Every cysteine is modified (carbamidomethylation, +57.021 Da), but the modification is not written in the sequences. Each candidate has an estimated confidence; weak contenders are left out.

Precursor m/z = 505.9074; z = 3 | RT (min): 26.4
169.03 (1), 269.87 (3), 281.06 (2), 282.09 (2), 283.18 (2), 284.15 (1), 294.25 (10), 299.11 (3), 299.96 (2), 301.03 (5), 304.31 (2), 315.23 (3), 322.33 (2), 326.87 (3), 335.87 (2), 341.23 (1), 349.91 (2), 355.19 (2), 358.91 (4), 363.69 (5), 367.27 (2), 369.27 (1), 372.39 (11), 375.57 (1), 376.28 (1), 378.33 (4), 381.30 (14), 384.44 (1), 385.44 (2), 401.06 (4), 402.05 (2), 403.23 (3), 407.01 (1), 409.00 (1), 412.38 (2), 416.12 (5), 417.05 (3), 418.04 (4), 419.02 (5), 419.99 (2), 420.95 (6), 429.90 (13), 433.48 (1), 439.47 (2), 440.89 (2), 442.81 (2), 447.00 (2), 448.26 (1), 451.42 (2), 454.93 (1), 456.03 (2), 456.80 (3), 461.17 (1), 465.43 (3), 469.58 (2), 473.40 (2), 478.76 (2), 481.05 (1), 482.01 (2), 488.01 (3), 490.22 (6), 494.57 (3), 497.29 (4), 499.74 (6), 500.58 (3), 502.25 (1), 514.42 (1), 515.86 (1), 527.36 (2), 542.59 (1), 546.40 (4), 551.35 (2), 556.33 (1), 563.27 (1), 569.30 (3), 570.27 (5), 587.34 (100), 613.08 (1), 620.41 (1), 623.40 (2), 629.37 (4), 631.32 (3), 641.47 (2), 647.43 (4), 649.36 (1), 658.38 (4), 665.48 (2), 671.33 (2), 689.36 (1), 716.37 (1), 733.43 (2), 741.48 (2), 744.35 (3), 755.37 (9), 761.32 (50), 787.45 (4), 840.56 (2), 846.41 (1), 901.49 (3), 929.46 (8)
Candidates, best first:
1. TRQCTNPAPSNGGR (confidence 0.99)
Monoisotopic mass: 1514.7008 Da | Precursor mass error: -0.3 ppm | Bond coverage: 7 of 13 | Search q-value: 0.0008 | Protein match: Complement component C8 alpha chain (C8A, A0A6J0TES6) | Protein's organism: Pogona vitticeps | Residues the ladder does not order: T1-C4, N11-R14
Marked peaks: [(403.23, "y4"), (490.22, "y5"), (587.34, "y6"), (294.25, "y6 2+"), (658.38, "y7"), (755.37, "y8"), (378.33, "y8 2+"), (546.40, "b4"), (647.43, "b5"), (761.32, "b6"), (381.30, "b6 2+"), (429.90, "b7 2+"), (929.46, "b8"), (465.43, "b8 2+"), (569.30, "y6-H2O"), (744.35, "b6-NH3"), (372.39, "b6-H2O 2+")]

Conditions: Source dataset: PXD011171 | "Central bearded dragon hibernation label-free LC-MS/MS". Sample from Pogona vitticeps. The study profiles transcriptome and proteome changes across the hibernation season in a reptile, the central bearded dragon. Brain, heart and skeletal muscle were taken from three male animals per time point; proteomics compared late hibernation with 2 months post-arousal using label-free quantification. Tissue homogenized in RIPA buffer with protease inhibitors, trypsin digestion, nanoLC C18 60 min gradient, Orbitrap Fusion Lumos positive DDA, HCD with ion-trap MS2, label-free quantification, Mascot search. Proteolysis was carried out with trypsin. Spectrometer: Orbitrap Fusion Lumos. Expect fragment mass errors of up to 0.5 m/z.